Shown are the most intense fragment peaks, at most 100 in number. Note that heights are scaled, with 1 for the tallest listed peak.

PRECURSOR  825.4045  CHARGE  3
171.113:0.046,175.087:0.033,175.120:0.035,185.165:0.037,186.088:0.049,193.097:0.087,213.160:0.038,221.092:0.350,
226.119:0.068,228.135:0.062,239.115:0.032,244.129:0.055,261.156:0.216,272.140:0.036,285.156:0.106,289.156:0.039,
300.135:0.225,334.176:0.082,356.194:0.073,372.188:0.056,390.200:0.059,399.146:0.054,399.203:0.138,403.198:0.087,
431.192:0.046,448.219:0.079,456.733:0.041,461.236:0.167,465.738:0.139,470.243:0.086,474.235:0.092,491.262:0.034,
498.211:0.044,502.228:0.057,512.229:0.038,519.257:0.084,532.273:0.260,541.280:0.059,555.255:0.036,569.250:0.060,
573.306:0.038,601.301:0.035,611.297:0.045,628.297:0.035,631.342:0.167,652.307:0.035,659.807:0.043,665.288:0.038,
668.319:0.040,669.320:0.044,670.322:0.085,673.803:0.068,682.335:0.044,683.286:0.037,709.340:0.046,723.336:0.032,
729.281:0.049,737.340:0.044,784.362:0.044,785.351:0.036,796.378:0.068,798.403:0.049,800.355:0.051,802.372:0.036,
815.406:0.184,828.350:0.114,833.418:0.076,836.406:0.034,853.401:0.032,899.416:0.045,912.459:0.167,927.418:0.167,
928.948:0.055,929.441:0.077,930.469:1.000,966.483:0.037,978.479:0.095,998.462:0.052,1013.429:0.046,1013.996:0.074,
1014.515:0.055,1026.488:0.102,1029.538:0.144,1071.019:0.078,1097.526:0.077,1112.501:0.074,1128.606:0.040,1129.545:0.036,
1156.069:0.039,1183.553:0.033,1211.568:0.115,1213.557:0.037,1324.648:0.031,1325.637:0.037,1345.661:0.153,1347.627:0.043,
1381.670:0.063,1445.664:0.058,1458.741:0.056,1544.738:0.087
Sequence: YGLNAVC[Carbamidomethyl]THLGC[Carbamidomethyl]VVPW[Oxidation]VAAENK (0.90)
Elemental formula: C109H168N30O32S2
Calculated mass: 2473.1882 Da
Mass error: +1.4 ppm
Bonds covered: 18 of 21
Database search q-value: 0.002
From protein: Cytochrome b6-f complex iron-sulfur subunit, chloroplastic (petC, P49728)
Protein's organism: Chlamydomonas reinhardtii
Precursor neutral mass: 2473.192 Da
Explained peaks:
261.16 y2+
390.20 y3+
461.24 y4+
532.27 y5+
631.34 y6+
833.42 y7+
930.47 y8+
465.74 y8++
1029.54 y9+
1128.61 y10+
1345.66 y12+
1458.74 y13+
798.40 y14++
928.95 y16++
978.48 y17++
1014.00 y18++
1071.02 y19++
1156.07 y21++
221.09 b2+
334.18 b3+
448.22 b4+
519.26 b5+
1129.55 b10+
673.80 b12++
1445.66 b13+
723.34 b13++
1544.74 b14+
244.13 y2-NH3+
372.19 y3-H2O+
815.41 y7-H2O+
912.46 y8-H2O+
456.73 y8-H2O++
431.19 b4-NH3+
502.23 b5-NH3+
601.30 b6-NH3+
998.46 b9-H2O+
665.29 b12-NH3++
193.10 a2+
491.26 a5+
171.11 internal-GL
186.09 internal-NA
228.14 internal-LN
239.12 internal-TH
272.14 internal-PW[Oxidation]-CO
285.16 internal-GLN
300.14 internal-PW[Oxidation]
356.19 internal-GLNA
399.15 internal-C[Carbamidomethyl]TH
399.20 internal-VPW[Oxidation]
470.24 internal-PW[Oxidation]VA
498.21 internal-VC[Carbamidomethyl]TH
512.23 internal-C[Carbamidomethyl]THL
541.28 internal-PW[Oxidation]VAA
670.32 internal-PW[Oxidation]VAAE
929.44 y16++ 13C

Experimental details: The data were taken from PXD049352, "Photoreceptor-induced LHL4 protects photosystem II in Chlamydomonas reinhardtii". The biological source of the sample is Chlamydomonas reinhardtii. The proteins had been digested by trypsin. MS used: Orbitrap Exploris 480.